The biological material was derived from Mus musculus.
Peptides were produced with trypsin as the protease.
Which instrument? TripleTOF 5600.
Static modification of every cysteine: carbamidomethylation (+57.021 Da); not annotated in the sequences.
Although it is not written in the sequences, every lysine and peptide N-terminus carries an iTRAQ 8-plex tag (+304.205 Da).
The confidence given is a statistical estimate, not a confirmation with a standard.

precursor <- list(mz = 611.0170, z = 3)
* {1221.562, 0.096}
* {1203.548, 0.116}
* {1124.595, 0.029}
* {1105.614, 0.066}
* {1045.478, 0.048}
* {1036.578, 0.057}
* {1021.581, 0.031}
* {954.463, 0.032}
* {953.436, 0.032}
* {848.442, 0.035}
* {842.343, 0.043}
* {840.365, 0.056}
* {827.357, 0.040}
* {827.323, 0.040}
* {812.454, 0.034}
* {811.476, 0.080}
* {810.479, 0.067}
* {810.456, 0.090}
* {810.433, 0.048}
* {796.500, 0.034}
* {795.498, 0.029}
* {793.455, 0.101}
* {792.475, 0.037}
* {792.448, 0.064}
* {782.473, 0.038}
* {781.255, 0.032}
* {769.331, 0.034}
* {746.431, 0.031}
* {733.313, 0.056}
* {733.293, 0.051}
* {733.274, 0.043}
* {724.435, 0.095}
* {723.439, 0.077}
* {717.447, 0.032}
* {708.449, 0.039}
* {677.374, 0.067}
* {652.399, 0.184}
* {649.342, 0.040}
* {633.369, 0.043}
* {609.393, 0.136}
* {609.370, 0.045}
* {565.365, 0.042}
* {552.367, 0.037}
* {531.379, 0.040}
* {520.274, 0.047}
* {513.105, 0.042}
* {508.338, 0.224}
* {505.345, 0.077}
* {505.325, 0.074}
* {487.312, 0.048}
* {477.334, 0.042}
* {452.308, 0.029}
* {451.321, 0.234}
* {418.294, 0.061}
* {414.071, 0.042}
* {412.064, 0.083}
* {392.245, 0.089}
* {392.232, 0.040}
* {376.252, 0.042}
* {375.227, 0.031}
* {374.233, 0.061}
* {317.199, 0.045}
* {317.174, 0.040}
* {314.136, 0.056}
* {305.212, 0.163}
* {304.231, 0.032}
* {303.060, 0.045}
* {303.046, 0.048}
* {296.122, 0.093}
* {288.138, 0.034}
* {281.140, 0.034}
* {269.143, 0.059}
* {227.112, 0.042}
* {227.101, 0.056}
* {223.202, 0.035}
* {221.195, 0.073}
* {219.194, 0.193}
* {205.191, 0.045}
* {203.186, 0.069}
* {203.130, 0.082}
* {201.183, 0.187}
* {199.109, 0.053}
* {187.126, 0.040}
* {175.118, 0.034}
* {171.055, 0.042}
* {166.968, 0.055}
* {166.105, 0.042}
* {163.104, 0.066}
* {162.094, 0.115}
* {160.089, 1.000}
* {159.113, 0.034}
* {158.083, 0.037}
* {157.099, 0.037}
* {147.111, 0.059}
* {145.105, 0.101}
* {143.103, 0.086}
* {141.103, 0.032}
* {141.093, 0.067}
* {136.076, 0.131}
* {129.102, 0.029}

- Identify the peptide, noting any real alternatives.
  SIFASPESVTGK
Match confidence: 99%

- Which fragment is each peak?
  305.212 is intact tag, 392.245 is b1, 451.321 is y1, 477.334 is a2, 487.312 is b2-H2O, 505.325 is b2, 508.338 is y2, 609.393 is y3, 652.399 is b3, 708.449 is y4, 723.439 is b4, 782.473 is a5, 792.448 is b5-H2O, 795.498 is y5, 810.456 is b5, 1021.581 is y7, 1036.578 is b7

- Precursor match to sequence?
  m/z calculated: 611.0189. Resulting error: -3.1 ppm.

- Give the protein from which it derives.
  Survival of motor neuron-related-splicing factor 30 (Smndc1, Q8BGT7), residues 197 to 208.

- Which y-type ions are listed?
  y1, y2, y3, y4, y5 and y7.